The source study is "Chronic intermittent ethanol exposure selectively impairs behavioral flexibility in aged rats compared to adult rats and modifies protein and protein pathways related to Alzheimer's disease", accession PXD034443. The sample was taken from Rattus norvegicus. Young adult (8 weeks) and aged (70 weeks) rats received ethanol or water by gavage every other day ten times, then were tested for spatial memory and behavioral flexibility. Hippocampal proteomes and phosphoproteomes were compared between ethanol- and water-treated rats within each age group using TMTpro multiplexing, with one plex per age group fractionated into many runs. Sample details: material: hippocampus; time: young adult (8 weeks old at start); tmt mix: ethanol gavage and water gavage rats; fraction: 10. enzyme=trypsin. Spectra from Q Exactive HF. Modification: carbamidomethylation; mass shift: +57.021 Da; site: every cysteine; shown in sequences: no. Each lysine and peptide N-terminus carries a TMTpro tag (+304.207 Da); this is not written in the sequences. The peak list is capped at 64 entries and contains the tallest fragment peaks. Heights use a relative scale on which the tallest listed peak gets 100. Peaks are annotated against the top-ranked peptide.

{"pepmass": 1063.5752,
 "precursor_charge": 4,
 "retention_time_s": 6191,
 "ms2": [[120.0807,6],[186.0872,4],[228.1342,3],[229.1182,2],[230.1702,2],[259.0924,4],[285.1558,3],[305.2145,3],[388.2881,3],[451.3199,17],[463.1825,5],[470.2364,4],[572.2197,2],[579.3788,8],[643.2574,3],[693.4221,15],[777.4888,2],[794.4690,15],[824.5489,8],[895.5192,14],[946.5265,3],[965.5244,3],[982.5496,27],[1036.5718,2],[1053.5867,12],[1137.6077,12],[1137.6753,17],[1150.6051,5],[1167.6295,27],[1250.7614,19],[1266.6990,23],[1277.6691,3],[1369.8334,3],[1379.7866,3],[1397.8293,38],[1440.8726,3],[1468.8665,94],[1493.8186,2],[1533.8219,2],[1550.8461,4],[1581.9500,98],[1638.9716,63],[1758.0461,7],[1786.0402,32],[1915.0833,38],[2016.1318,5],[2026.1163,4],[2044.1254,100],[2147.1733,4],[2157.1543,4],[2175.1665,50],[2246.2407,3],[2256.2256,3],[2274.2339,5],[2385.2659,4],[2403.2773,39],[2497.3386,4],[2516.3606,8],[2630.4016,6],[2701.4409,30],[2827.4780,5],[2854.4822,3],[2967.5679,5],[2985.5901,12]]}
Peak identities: imm(F) (120.0807), int. NA (186.0872), int. LN (228.1342), int. DI (229.1182), int. EE (259.0924), int. GNI (285.1558), tag ion (305.2145), y1 (451.3199), int. GFEE (463.1825), y2 (579.3788), y3 (693.4221), y4 (794.4690), b2 (824.5489), y5 (895.5192), y6-NH3 (965.5244), y6 (982.5496), y7 (1053.5867), b5 (1137.6753), y8-NH3 (1150.6051), y8 (1167.6295), b6 (1250.7614), y9 (1266.6990), a7 (1369.8334), y10 (1379.7866), b7 (1397.8293), a8 (1440.8726), b8 (1468.8665), y11 (1493.8186), y12-NH3 (1533.8219), y12 (1550.8461), b9 (1581.9500), b10 (1638.9716), a11 (1758.0461), b11 (1786.0402), b12 (1915.0833), a13 (2016.1318), b13-H2O (2026.1163), b13 (2044.1254), a14 (2147.1733), b14-H2O (2157.1543), b14 (2175.1665), a15 (2246.2407), b15-H2O (2256.2256), b15 (2274.2339), b16-H2O (2385.2659), b16 (2403.2773), b17 (2516.3606), b18 (2630.4016), b19 (2701.4409), y24 (2854.4822), b22-H2O (2967.5679), b22 (2985.5901)
Peptide call: SKPTDIFAIGFEEMVELNAGNIVNASTTNQK (0.98)
Modified residues: only the fixed ones
Elemental formula: C169[13C]21H307N41[15N]6O59S
Monoisotopic mass: 4250.2715 Da
Precursor error: +0.1 ppm
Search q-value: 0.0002
Protein: Synaptojanin-1 (Synj1, Q62910)
Order not shown by the fragments: S1-K2, P3-D5